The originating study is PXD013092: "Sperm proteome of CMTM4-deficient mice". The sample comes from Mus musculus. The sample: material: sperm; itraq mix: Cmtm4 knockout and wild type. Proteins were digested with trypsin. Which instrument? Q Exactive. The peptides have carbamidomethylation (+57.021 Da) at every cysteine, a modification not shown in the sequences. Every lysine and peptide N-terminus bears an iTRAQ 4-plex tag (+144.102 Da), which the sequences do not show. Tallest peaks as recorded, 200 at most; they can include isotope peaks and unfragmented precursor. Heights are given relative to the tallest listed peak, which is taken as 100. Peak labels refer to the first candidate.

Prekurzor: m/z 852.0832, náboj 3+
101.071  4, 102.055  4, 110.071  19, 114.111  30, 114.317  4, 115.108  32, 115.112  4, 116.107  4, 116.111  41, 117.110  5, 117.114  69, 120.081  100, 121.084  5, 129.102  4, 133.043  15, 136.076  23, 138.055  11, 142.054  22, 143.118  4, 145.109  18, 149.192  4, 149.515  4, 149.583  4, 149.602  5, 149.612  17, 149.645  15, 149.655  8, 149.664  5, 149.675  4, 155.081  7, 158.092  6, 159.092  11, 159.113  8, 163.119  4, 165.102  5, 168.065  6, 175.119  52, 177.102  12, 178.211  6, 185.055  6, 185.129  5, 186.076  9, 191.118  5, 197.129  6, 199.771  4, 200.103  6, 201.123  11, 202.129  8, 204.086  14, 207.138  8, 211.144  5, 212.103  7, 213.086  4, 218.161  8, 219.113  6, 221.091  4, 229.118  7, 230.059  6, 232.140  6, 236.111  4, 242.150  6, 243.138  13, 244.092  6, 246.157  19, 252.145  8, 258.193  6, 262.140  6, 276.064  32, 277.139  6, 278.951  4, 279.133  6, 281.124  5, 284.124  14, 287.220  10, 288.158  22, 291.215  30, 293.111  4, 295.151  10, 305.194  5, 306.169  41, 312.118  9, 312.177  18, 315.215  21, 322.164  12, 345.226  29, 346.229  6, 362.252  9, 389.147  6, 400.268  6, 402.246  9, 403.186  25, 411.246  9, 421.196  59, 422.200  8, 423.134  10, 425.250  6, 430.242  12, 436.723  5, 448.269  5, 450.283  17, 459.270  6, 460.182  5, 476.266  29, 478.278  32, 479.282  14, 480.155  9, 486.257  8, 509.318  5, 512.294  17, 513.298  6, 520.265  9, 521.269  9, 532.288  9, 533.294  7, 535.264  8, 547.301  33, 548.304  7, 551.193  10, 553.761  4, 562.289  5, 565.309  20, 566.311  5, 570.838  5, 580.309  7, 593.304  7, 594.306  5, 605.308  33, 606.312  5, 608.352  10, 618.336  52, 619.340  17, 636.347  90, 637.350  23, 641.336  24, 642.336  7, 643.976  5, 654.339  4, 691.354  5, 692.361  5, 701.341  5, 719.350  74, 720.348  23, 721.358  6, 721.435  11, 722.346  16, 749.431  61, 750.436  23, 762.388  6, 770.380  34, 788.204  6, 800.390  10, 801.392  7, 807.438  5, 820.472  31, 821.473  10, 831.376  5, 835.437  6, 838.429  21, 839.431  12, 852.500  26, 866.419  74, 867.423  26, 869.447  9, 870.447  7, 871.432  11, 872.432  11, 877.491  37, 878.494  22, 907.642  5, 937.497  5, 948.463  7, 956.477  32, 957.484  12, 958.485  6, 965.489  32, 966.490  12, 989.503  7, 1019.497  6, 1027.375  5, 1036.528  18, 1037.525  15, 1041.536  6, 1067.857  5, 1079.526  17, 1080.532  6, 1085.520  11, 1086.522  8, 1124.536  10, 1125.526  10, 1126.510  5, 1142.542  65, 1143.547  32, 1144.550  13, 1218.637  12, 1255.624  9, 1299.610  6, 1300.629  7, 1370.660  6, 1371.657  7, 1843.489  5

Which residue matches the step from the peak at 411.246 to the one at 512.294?
The interval measures 101.048 and matches threonine (T), residue mass 101.048.

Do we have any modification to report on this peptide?
Nope.

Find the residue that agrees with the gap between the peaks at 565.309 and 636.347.
Observed 71.038, residue mass 71.037, matched to alanine (A).

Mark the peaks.
175.119 (y1), 312.177 (y2), 411.246 (y3), 512.294 (y4), 641.336 (y5), 770.380 (y6), 869.447 (y7), 956.477 (y8), 1085.520 (y9), 1142.542 (y10), 1255.624 (y11), 1370.660 (y12), 202.129 (b1), 315.215 (b2), 478.278 (b3), 565.309 (b4), 636.347 (b5), 749.431 (b6), 820.472 (b7), 877.491 (b8), 1299.610 (b11), 158.092 (y1-17), 295.151 (y2-17), 1124.536 (y10-18), 547.301 (b4-18), 618.336 (b5-18), 287.220 (a2), 450.283 (a3), 608.352 (a5), 721.435 (a6), 185.129 (int(AL)), 201.123 (int(TV)), 229.118 (int(DI)), 242.150 (int(LAG)), 276.064 (int(CD)), 389.147 (int(CDI)), 423.134 (int(FCD)), 480.155 (int(GFCD)), 102.055 (imm. E), 110.071 (imm. H), 120.081 (imm. F), 133.043 (imm. C(cam)), 136.076 (imm. Y), 145.109 (tag ion), 114.111 (reporter ion), 115.108 (reporter ion), 115.112 (reporter ion), 116.107 (reporter ion), 116.111 (reporter ion), 117.110 (reporter ion), 117.114 (reporter ion), 121.084 (imm. F+i), 479.282 (b3+i), 513.298 (y4+i), 548.304 (b4-18+i), 566.311 (b4+i), 619.340 (b5-18+i), 637.350 (b5+i), 642.336 (y5+i), 750.436 (b6+i), 821.473 (b7+i), 870.447 (y7+i), 878.494 (b8+i), 957.484 (y8+i), 958.485 (y8+2i), 1086.522 (y9+i), 1143.547 (y10+i), 1144.550 (y10+2i), 1371.657 (y12+i)

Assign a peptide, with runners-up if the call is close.
GLYSALAGFCDIGESVEETVHR [almost certain]

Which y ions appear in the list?
y1, y2, y3, y4, y5, y6, y7, y8, y9, y10, y11 and y12.